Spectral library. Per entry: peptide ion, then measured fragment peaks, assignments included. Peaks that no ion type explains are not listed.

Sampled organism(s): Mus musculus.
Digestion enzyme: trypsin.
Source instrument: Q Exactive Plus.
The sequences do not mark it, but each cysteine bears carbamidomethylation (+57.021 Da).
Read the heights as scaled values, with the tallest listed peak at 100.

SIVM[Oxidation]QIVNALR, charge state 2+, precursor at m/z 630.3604
101.071/12 = imm. Q
173.128/90 = a2
175.118/33 = y1
183.114/9 = b2-18
201.123/96 = b2
247.111/11 = int VM[Oxidation]
276.099/9 = int M[Oxidation]Q
300.192/9 = b3
375.169/10 = int VM[Oxidation]Q
389.185/12 = int M[Oxidation]QI
447.226/8 = b4
472.253/8 = y8-17(2+)
473.281/35 = y4
572.349/89 = y5
685.436/56 = y6
796.473/15 = y7-17
813.493/100 = y7
896.528/43 = y8-64
960.527/33 = y8
995.597/16 = y9-64
Certainty: 99%

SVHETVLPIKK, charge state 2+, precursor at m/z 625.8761
110.071/48 = imm. H
129.102/100 = y1-18
130.086/16 = y1-17
147.112/34 = y1
159.113/16 = a2
267.108/20 = int HE
275.207/29 = y2
306.155/16 = b3-18
324.166/35 = b3
339.239/18 = int PIK
453.209/14 = b4
485.343/36 = y4
523.820/13 = y9-18(2+)
532.826/72 = y9(2+)
554.255/13 = b5
635.316/15 = b6-18
653.324/16 = b6
748.391/10 = b7-18
766.409/22 = b7
798.543/29 = y7
927.583/32 = y8
Certainty: 99%

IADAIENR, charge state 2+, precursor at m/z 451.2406
84.045/4 = imm. E-18
86.097/100 = imm. L/I
102.055/3 = imm. E
157.133/29 = a2
158.092/3 = y1-17
159.076/2 = int AD-28
175.119/16 = y1
185.128/15 = b2
187.071/2 = int AD
258.109/2 = int ADA
272.136/2 = y2-17
289.162/9 = y2
300.155/8 = b3
371.192/2 = b4
418.204/6 = y3
531.287/7 = y4
602.325/17 = y5
717.351/28 = y6
788.388/19 = y7
Certainty: 99%